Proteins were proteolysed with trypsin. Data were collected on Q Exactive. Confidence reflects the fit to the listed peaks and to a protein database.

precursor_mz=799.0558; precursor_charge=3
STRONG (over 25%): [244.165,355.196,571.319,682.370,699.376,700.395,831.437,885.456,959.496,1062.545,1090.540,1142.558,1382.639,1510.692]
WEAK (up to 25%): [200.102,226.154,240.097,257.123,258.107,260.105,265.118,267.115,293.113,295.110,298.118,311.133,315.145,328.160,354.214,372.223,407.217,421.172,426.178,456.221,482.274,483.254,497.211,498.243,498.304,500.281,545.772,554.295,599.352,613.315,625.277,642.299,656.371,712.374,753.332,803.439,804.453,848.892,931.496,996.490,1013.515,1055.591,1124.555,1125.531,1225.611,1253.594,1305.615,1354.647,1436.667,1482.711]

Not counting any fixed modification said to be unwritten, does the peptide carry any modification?
Modifications to report: none.

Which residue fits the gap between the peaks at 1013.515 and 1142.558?
Observed 129.043, residue mass 129.043, matched to glutamate (E).

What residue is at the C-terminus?
K, that is, lysine.

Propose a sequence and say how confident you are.
RVLETTMQMYEQWQAQQPK, 99%

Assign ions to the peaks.
200.10 [QA internal], 226.15 [y(2)-H2O], 240.10 [EQ-H2O internal], 244.17 [y(2)], 257.12 [QQ internal], 258.11 [EQ internal], 260.11 [MQ internal], 265.12 [YE-CO internal], 267.12 [MY-CO internal], 293.11 [YE internal], 295.11 [MY internal], 315.15 [QW internal], 328.16 [QAQ internal], 354.21 [y(3)-H2O], 355.20 [y(3)-NH3], 372.22 [y(3)], 407.22 [b(7)-H2O++], 421.17 [YEQ internal], 456.22 [QAQQ internal], 482.27 [y(4)-H2O], 483.25 [y(4)-NH3], 498.30 [b(4)], 500.28 [y(4)], 545.77 [b(9)++], 554.30 [y(5)-NH3], 571.32 [y(5)], 599.35 [b(5)], 699.38 [y(6)], 700.40 [b(6)], 803.44 [a(7)], 831.44 [b(7)], 848.89 [b(13)++], 885.46 [y(7)], 931.50 [a(8)], 959.50 [b(8)], 996.49 [y(8)-NH3], 1013.52 [y(8)], 1062.55 [a(9)], 1090.54 [b(9)], 1124.56 [y(9)-H2O], 1125.53 [y(9)-NH3], 1142.56 [y(9)], 1225.61 [a(10)], 1253.59 [b(10)], 1305.62 [y(10)], 1354.65 [a(11)], 1382.64 [b(11)], 1436.67 [y(11)], 1482.71 [a(12)], 1510.69 [b(12)]

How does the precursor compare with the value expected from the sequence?
A theoretical m/z of 799.0560 puts the error at -0.2 ppm.

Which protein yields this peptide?
Exopolyphosphatase (ppx, P0A269, Salmonella typhimurium), residues 335 to 353 (other genes whose proteins hold it: 6).

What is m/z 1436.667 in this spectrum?
The ion observed at m/z 1436.667 is y(11). It represents the last 11 residues (MYEQWQAQQPK), charge 1+.

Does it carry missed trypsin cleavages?
1 altogether: after R1.